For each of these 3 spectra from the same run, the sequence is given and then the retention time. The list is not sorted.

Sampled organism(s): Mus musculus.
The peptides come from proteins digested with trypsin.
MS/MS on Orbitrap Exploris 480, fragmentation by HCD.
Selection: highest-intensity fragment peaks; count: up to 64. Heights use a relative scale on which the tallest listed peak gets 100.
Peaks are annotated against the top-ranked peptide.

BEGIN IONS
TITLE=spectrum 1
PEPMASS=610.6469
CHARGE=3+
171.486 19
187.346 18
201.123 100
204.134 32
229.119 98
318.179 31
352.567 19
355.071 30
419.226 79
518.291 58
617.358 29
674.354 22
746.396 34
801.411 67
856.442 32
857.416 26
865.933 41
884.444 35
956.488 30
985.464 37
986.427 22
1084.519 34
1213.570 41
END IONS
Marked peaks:
204.134  y(2)
318.179  y(3)
419.226  y(4)
518.291  y(5)
617.358  y(6)
746.396  y(7)
801.411  y(15)^2
865.933  y(16)^2
229.119  b(2)
884.444  b(8)
1084.519  b(10)
1213.570  b(11)
857.416  y(16)-NH3^2
201.123  a(2)
Assignment: VEVVRDGEAEEVVTNGK
Est. probability: 99%
Recorded at 56.4 min

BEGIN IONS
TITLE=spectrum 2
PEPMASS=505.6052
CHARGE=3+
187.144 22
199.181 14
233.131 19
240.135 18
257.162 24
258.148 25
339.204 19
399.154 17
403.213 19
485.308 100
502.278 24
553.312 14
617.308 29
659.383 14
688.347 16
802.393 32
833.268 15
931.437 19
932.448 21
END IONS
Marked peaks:
485.308  y(4)
403.213  b(3)
502.278  b(4)
617.308  b(5)
688.347  b(6)
802.393  b(7)
931.437  b(8)
257.162  y(2)-H2O
258.148  y(2)-NH3
553.312  b(5)-CH4SO
339.204  int. PIQ
932.448  b(8)+i
Assignment: RVM[Oxidation]VDANEVPIQK
Est. probability: 99%
Recorded at 55.3 min

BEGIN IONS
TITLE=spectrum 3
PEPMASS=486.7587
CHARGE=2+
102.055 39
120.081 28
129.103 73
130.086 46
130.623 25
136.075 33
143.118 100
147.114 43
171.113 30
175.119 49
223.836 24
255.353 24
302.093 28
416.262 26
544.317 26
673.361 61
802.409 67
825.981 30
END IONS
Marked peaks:
175.119  y(1)
416.262  y(3)
544.317  y(4)
673.361  y(5)
802.409  y(6)
171.113  b(2)
143.118  a(2)
102.055  Imm-E
Assignment: GLEEQLQR
Est. probability: 99%
Recorded at 47.7 min